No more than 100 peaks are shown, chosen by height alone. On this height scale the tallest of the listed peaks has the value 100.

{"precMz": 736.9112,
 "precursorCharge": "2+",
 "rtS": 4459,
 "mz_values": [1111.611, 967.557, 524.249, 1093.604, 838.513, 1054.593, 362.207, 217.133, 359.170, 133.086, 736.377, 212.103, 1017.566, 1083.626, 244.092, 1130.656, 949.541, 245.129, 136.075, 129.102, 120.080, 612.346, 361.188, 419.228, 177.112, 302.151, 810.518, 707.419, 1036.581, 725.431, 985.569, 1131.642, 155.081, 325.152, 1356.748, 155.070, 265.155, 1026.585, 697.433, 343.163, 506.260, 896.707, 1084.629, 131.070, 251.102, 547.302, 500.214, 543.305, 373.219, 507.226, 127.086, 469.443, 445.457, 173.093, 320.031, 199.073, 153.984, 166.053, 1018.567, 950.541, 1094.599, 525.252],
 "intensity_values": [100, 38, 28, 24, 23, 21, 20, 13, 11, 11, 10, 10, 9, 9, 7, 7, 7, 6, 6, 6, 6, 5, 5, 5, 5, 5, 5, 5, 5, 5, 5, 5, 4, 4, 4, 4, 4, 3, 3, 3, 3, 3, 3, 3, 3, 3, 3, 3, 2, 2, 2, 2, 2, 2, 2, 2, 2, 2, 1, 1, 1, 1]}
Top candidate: ENVLRILESGPFV - 0.99
Mods: none; Formula: C67H109N17O20; Calculated monoisotopic mass: 1471.8035 Da; Backbone bonds with an ion: 10 of 12; Source protein: Serotransferrin (TF, Q29443); Location: 43-55; Order taken from the database: E1-N2, F12-V13
Annotated peaks: 1111.611 [b10] | 967.557 [b8] | 1093.604 [b10-18] | 838.513 [b7] | 1054.593 [b9] | 362.207 [y3] | 217.133 [PF-28 internal] | 1017.566 [y9] | 244.092 [b2] | 1130.656 [y10] | 949.541 [b8-18] | 245.129 [PF internal] | 120.080 [imm(F)] | 612.346 [b5] | 419.228 [y4] | 302.151 [GPF internal] | 810.518 [a7] | 707.419 [b6-18] | 1036.581 [b9-18] | 725.431 [b6] | 155.081 [GP internal] | 325.152 [b3-18] | 265.155 [y2] | 697.433 [a6] | 343.163 [b3] | 506.260 [y5] | 547.302 [b10-18^2] | 127.086 [GP-28 internal] | 1018.567 [y9+i] | 950.541 [b8-18+i] | 1094.599 [b10-18+i]

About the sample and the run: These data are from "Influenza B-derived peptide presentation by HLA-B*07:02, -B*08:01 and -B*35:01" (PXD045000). Sample organism: Homo sapiens. The experiment did not involve protease digestion of the sample. The instrument in this experiment was Q Exactive.